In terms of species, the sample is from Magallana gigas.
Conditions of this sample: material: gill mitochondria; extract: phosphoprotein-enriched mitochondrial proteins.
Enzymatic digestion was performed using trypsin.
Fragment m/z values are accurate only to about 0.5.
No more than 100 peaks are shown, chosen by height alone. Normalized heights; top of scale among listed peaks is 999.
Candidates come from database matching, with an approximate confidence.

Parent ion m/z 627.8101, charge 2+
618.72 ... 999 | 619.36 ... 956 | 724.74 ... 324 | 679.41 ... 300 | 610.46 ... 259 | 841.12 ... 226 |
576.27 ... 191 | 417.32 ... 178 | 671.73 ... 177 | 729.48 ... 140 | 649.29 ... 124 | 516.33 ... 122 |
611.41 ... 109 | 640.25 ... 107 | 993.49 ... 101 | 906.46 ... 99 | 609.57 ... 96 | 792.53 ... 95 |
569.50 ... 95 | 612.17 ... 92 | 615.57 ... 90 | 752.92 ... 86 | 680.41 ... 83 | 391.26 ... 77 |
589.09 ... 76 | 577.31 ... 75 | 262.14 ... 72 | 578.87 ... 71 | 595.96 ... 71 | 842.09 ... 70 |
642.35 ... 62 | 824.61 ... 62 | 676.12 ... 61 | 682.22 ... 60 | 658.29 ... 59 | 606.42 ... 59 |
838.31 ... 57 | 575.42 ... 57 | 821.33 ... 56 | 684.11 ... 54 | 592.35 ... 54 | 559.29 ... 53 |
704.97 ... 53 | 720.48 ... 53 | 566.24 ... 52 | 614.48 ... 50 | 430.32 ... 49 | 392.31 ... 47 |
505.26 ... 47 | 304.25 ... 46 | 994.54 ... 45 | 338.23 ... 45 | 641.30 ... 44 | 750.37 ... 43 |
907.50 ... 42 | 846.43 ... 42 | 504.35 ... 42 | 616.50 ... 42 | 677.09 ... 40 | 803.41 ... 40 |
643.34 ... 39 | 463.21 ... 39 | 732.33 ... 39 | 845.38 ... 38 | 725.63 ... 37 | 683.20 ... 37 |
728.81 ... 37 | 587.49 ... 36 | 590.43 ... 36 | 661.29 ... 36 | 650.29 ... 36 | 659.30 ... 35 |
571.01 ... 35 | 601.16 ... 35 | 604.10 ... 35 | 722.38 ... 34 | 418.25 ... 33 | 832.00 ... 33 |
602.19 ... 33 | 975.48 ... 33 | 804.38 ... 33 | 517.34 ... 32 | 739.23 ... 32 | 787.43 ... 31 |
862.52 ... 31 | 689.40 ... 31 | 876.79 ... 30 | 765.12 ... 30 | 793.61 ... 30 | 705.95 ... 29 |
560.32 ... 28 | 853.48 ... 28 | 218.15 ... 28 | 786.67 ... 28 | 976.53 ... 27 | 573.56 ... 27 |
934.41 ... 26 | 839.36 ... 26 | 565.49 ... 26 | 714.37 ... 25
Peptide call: M(+15.99)NSNIYVLER
ID confidence: 99%
Close rivals: none close
Chemical formula: C53H87N15O18S
Theoretical neutral mass: 1253.6074 Da
Precursor mass error: -1.4 ppm
Cleavages seen: 7 of 9
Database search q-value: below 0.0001
From protein: Fibronectin type-III domain-containing protein (A0A8W8J8N7)
Position in protein: 165-174
What each peak is: precursor-H2O^2+ = 618.72; y5 = 679.41; b5 = 576.27; y3 = 417.32; y4 = 516.33; y8 = 993.49; y7 = 906.46; y6 = 792.53; y5 iso1 = 680.41; b5 iso1 = 577.31; b2 = 262.14; b7 = 838.31; b7-NH3 = 821.33; b5-NH3 = 559.29; y2 = 304.25; y8 iso1 = 994.54; y7 iso1 = 907.50; b4 = 463.21; b6-NH3 = 722.38; y3 iso1 = 418.25; y4 iso1 = 517.34; b6 = 739.23; y6 iso1 = 793.61; b7 iso1 = 839.36